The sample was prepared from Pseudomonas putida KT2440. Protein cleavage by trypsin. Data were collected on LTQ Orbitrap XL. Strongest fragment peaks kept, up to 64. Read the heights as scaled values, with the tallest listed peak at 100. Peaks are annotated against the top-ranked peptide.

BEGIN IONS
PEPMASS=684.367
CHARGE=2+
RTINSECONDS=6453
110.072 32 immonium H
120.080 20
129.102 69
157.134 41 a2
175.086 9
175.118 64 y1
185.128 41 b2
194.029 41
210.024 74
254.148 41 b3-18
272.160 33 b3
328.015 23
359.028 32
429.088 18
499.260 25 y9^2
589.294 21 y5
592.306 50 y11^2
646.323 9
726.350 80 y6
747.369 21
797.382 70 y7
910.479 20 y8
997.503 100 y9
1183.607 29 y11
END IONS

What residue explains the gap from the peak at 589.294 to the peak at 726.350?
Observed 137.056, residue mass 137.059, matched to histidine (H).

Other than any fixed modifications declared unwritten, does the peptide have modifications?
None to report.

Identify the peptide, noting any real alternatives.
ALSVSLAHDVAER
Confidence: confident, 99%

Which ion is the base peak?
Assignment for m/z 997.503: y9, i.e. the last 9 residues (SLAHDVAER), charge 1+.